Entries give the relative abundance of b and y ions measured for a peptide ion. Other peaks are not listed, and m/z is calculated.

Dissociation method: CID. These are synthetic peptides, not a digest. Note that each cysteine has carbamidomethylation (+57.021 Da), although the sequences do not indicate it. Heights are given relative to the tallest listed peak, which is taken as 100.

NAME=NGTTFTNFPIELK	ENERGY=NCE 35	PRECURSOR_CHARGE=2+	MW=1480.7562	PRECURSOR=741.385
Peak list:
mass=260.197;height=13 = y2
mass=273.119;height=7 = b3
mass=374.167;height=3 = b4
mass=389.239;height=14 = y3
mass=502.324;height=5 = y4
mass=521.235;height=7 = b5
mass=554.805;height=7 = y9 2+
mass=599.376;height=100 = y5
mass=605.329;height=14 = y10 2+
mass=622.283;height=6 = b6
mass=655.853;height=9 = y11 2+
mass=684.364;height=11 = y12 2+
mass=746.445;height=31 = y6
mass=860.488;height=39 = y7
mass=883.394;height=23 = b8
mass=961.535;height=91 = y8
mass=1093.531;height=10 = b10
mass=1108.604;height=64 = y9
mass=1209.651;height=71 = y10
mass=1222.574;height=21 = b11
mass=1310.699;height=3 = y11
mass=1335.658;height=17 = b12
END

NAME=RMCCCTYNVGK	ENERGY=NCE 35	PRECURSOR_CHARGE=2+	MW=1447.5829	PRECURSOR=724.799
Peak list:
mass=204.134;height=4 = y2
mass=288.149;height=2 = b2
mass=303.203;height=20 = y3
mass=417.246;height=22 = y4
mass=421.197;height=2 = y7 2+
mass=435.148;height=2 = b6 2+
mass=448.180;height=17 = b3
mass=501.213;height=4 = y8 2+
mass=516.680;height=10 = b7 2+
mass=573.701;height=13 = b8 2+
mass=580.309;height=16 = y5
mass=581.228;height=4 = y9 2+
mass=608.210;height=15 = b4
mass=623.235;height=42 = b9 2+
mass=646.748;height=5 = y10 2+
mass=651.746;height=7 = b10 2+
mass=681.357;height=18 = y6
mass=768.241;height=12 = b5
mass=841.387;height=9 = y7
mass=869.289;height=50 = b6
mass=1001.418;height=5 = y8
mass=1032.352;height=60 = b7
mass=1146.395;height=82 = b8
mass=1161.449;height=3 = y9
mass=1245.463;height=100 = b9
mass=1292.489;height=6 = y10
mass=1302.485;height=41 = b10
END

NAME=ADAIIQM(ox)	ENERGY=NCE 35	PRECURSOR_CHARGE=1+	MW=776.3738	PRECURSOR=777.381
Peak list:
mass=258.108;height=7 = b3
mass=294.112;height=7 = y2
mass=371.193;height=36 = b4
mass=407.196;height=14 = y3
mass=484.277;height=93 = b5
mass=591.317;height=1 = y5
mass=612.335;height=100 = b6
END

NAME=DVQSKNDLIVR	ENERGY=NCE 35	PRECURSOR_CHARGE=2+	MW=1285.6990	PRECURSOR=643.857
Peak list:
mass=215.103;height=7 = b2
mass=274.187;height=9 = y2
mass=308.195;height=1 = y5 2+
mass=343.161;height=12 = b3
mass=387.271;height=12 = y3
mass=429.264;height=3 = y7 2+
mass=430.193;height=9 = b4
mass=472.780;height=7 = y8 2+
mass=500.355;height=54 = y4
mass=536.809;height=38 = y9 2+
mass=556.801;height=3 = b10 2+
mass=558.288;height=3 = b5
mass=586.343;height=100 = y10 2+
mass=615.382;height=18 = y5
mass=672.331;height=6 = b6
mass=729.425;height=85 = y6
mass=787.358;height=26 = b7
mass=857.520;height=34 = y7
mass=900.442;height=4 = b8
mass=944.552;height=86 = y8
mass=1013.526;height=5 = b9
mass=1072.611;height=12 = y9
mass=1112.595;height=6 = b10
END

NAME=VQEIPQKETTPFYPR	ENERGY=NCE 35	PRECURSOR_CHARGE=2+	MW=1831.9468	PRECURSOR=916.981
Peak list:
mass=272.172;height=1 = y2
mass=357.177;height=23 = b3
mass=435.235;height=3 = y3
mass=470.261;height=6 = b4
mass=569.798;height=2 = y9 2+
mass=582.303;height=1 = y4
mass=679.356;height=23 = y5
mass=682.354;height=43 = y11 2+
mass=699.867;height=2 = b12 2+
mass=738.896;height=30 = y12 2+
mass=780.404;height=8 = y6
mass=781.398;height=4 = b13 2+
mass=803.417;height=4 = y13 2+
mass=867.446;height=3 = y14 2+
mass=881.452;height=15 = y7
mass=952.510;height=4 = b8
mass=1010.494;height=22 = y8
mass=1053.557;height=3 = b9
mass=1138.589;height=11 = y9
mass=1154.605;height=5 = b10
mass=1266.648;height=3 = y10
mass=1363.700;height=100 = y11
mass=1476.785;height=3 = y12
mass=1561.790;height=2 = b13
mass=1605.827;height=2 = y13
END

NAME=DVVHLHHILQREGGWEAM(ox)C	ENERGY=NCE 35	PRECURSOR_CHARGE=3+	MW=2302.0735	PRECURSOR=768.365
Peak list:
mass=326.084;height=8 = y2
mass=397.121;height=4 = y3
mass=419.720;height=2 = b7 2+
mass=451.230;height=2 = b4
mass=476.262;height=4 = b8 2+
mass=526.164;height=2 = y4
mass=532.804;height=4 = b9 2+
mass=556.218;height=1 = y9 2+
mass=564.314;height=4 = b5
mass=596.833;height=3 = b10 2+
mass=620.248;height=2 = y10 2+
mass=674.883;height=4 = b11 2+
mass=676.790;height=3 = y11 2+
mass=701.373;height=5 = b6
mass=712.243;height=7 = y5
mass=733.332;height=10 = y12 2+
mass=739.405;height=8 = b12 2+
mass=796.426;height=6 = b14 2+
mass=801.861;height=4 = y13 2+
mass=826.286;height=3 = y7
mass=838.432;height=6 = b7
mass=870.391;height=6 = y14 2+
mass=889.466;height=26 = b15 2+
mass=926.933;height=5 = y15 2+
mass=951.516;height=2 = b8
mass=953.987;height=55 = b16 2+
mass=955.328;height=21 = y8
mass=989.506;height=78 = b17 2+
mass=995.462;height=9 = y16 2+
mass=1044.996;height=5 = y17 2+
mass=1063.023;height=100 = b18 2+
mass=1064.600;height=46 = b9
mass=1111.430;height=2 = y9
mass=1239.488;height=1 = y10
mass=1352.572;height=2 = y11
END

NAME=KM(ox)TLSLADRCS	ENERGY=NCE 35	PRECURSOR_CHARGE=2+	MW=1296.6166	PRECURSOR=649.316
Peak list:
mass=276.138;height=6 = b2
mass=422.182;height=47 = y3
mass=490.269;height=6 = b4
mass=516.779;height=12 = b9 2+
mass=537.209;height=18 = y4
mass=585.268;height=12 = y10 2+
mass=596.794;height=53 = b10 2+
mass=608.246;height=100 = y5
mass=690.385;height=6 = b6
mass=721.330;height=29 = y6
mass=808.362;height=71 = y7
mass=876.450;height=29 = b8
mass=921.446;height=29 = y8
mass=1022.494;height=71 = y9
mass=1169.529;height=53 = y10
END

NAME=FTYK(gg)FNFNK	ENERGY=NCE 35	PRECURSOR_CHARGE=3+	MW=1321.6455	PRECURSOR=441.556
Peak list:
mass=147.113;height=2 = y1
mass=204.616;height=1 = y3 2+
mass=249.123;height=29 = b2
mass=261.156;height=8 = y2
mass=261.637;height=4 = y4 2+
mass=327.666;height=19 = b4 2+
mass=335.171;height=8 = y5 2+
mass=401.200;height=20 = b5 2+
mass=408.224;height=29 = y3
mass=412.187;height=2 = b3
mass=456.240;height=11 = y6 2+
mass=458.222;height=5 = b6 2+
mass=522.267;height=41 = y4
mass=531.756;height=3 = b7 2+
mass=537.772;height=100 = y7 2+
mass=588.296;height=22 = y8 2+
mass=588.777;height=20 = b8 2+
mass=654.325;height=7 = b4
mass=669.336;height=20 = y5
mass=801.393;height=2 = b5
mass=911.473;height=1 = y6
mass=915.436;height=1 = b6
END

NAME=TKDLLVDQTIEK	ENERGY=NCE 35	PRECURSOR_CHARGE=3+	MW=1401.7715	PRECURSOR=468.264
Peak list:
mass=147.113;height=6 = y1
mass=230.150;height=5 = b2
mass=245.647;height=2 = y4 2+
mass=276.155;height=9 = y2
mass=286.176;height=20 = b5 2+
mass=309.676;height=4 = y5 2+
mass=335.710;height=73 = b6 2+
mass=345.177;height=2 = b3
mass=367.190;height=41 = y6 2+
mass=389.239;height=10 = y3
mass=393.224;height=26 = b7 2+
mass=416.724;height=87 = y7 2+
mass=457.253;height=17 = b8 2+
mass=458.261;height=25 = b4
mass=490.287;height=20 = y4
mass=507.777;height=8 = b9 2+
mass=564.319;height=7 = b10 2+
mass=571.345;height=100 = b5
mass=587.322;height=8 = y10 2+
mass=618.346;height=20 = y5
mass=628.840;height=41 = b11 2+
mass=670.413;height=32 = b6
mass=733.373;height=100 = y6
mass=785.440;height=4 = b7
mass=832.441;height=23 = y7
END

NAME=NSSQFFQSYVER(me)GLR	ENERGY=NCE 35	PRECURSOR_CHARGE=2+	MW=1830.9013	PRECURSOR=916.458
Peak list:
mass=288.203;height=5 = y2
mass=289.114;height=2 = b3
mass=345.224;height=58 = y3
mass=417.173;height=11 = b4
mass=453.761;height=5 = y7 2+
mass=497.277;height=20 = y8 2+
mass=515.341;height=100 = y4
mass=561.307;height=13 = y9 2+
mass=564.241;height=27 = b5
mass=634.841;height=24 = y10 2+
mass=644.384;height=6 = y5
mass=708.375;height=45 = y11 2+
mass=711.310;height=12 = b6
mass=743.452;height=14 = y6
mass=744.349;height=8 = b12 2+
mass=772.860;height=34 = b13 2+
mass=815.920;height=68 = y13 2+
mass=829.402;height=8 = b14 2+
mass=839.368;height=9 = b7
mass=859.436;height=58 = y14 2+
mass=906.516;height=35 = y7
mass=926.400;height=5 = b8
mass=993.548;height=33 = y8
mass=1089.464;height=11 = b9
mass=1121.606;height=19 = y9
mass=1188.532;height=9 = b10
mass=1268.675;height=12 = y10
mass=1317.575;height=20 = b11
mass=1415.743;height=7 = y11
mass=1487.691;height=37 = b12
mass=1543.802;height=2 = y12
mass=1544.713;height=10 = b13
mass=1630.834;height=6 = y13
mass=1657.797;height=76 = b14
END

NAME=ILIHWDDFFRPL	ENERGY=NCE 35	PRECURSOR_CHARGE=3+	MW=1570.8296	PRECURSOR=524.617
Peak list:
mass=227.175;height=8 = b2
mass=229.155;height=3 = y2
mass=266.666;height=2 = y4 2+
mass=340.259;height=10 = b3
mass=385.256;height=8 = y3
mass=389.716;height=9 = b6 2+
mass=397.713;height=1 = y6 2+
mass=447.229;height=13 = b7 2+
mass=455.227;height=1 = y7 2+
mass=477.318;height=5 = b4
mass=532.324;height=27 = y4
mass=548.267;height=1 = y8 2+
mass=594.298;height=3 = b9 2+
mass=616.796;height=4 = y9 2+
mass=663.398;height=4 = b5
mass=672.348;height=5 = b10 2+
mass=673.338;height=100 = y10 2+
mass=679.393;height=9 = y5
mass=720.875;height=4 = b11 2+
mass=729.880;height=16 = y11 2+
mass=778.425;height=2 = b6
mass=794.420;height=3 = y6
mass=893.452;height=9 = b7
mass=1040.520;height=2 = b8
mass=1095.526;height=2 = y8
END

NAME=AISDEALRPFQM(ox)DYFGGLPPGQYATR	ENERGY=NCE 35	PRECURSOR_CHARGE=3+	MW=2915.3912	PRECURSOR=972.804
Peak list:
mass=445.230;height=19 = y8 2+
mass=695.347;height=2 = y6
mass=700.351;height=1 = b7
mass=792.400;height=6 = y7
mass=827.383;height=5 = b14 2+
mass=844.891;height=1 = y15 2+
mass=856.452;height=7 = b8
mass=889.453;height=87 = y8
mass=900.917;height=13 = b15 2+
mass=929.427;height=5 = b16 2+
mass=953.505;height=2 = b9
mass=957.938;height=14 = b17 2+
mass=982.454;height=2 = y17 2+
mass=1002.537;height=3 = y9
mass=1014.480;height=100 = b18 2+
mass=1030.980;height=7 = y18 2+
mass=1059.558;height=2 = y10
mass=1063.007;height=3 = b19 2+
mass=1109.031;height=4 = y19 2+
mass=1116.580;height=7 = y11
mass=1204.073;height=3 = b22 2+
mass=1263.648;height=2 = y12
mass=1285.605;height=1 = b23 2+
mass=1321.123;height=2 = b24 2+
mass=1371.647;height=3 = b25 2+
END

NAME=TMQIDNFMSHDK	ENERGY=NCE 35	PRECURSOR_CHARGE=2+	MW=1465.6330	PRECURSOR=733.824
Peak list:
mass=361.154;height=27 = b3
mass=486.231;height=91 = y4
mass=589.265;height=18 = b5
mass=617.271;height=91 = y5
mass=683.300;height=18 = y11 2+
mass=703.308;height=36 = b6
mass=764.340;height=18 = y6
mass=878.383;height=64 = y7
mass=993.409;height=100 = y8
mass=1106.494;height=82 = y9
mass=1205.508;height=18 = b10
mass=1234.552;height=36 = y10
mass=1320.535;height=9 = b11
END

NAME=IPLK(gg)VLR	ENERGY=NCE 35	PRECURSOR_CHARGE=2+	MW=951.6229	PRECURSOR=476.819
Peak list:
mass=175.119;height=4 = y1
mass=211.144;height=3 = b2
mass=288.203;height=3 = y2
mass=324.228;height=2 = b3
mass=371.750;height=5 = y5 2+
mass=387.271;height=5 = y3
mass=420.277;height=100 = y6 2+
mass=566.366;height=3 = b4
mass=629.409;height=9 = y4
mass=665.434;height=3 = b5
mass=742.493;height=10 = y5
mass=778.519;height=4 = b6
mass=839.546;height=7 = y6
END